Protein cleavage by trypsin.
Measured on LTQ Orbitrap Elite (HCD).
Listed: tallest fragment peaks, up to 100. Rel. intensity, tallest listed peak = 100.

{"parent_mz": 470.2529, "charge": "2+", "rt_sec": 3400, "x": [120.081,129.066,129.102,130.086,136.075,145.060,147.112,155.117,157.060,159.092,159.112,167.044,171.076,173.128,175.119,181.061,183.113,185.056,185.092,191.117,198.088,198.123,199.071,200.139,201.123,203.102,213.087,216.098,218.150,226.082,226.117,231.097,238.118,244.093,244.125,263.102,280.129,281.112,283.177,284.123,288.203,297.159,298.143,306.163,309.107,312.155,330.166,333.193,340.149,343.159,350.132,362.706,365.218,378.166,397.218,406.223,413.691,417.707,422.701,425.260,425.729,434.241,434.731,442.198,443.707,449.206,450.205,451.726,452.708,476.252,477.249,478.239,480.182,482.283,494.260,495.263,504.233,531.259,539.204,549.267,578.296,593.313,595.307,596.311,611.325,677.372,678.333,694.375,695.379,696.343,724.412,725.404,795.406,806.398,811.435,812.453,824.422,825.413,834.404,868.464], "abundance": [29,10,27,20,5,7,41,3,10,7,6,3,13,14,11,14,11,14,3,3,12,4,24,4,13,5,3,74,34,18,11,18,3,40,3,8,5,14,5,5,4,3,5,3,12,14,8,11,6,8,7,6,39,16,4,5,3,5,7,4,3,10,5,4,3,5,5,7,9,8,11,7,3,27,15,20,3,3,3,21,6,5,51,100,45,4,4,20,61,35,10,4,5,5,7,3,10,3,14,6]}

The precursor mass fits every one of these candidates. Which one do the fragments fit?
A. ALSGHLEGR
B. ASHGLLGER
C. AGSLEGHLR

Candidate C.

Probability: 99%
What each peak is: 175.119: y1, 288.203: y2, 425.260: y3, 482.283: y4, 611.325: y5, 306.163: y5(2+), 724.412: y6, 362.706: y6(2+), 811.435: y7, 406.223: y7(2+), 868.464: y8, 434.731: y8(2+), 129.066: b2, 216.098: b3, 593.313: y5-18, 297.159: y5-18(2+), 397.218: y7-18(2+), 425.729: y8-18(2+), 198.088: b3-18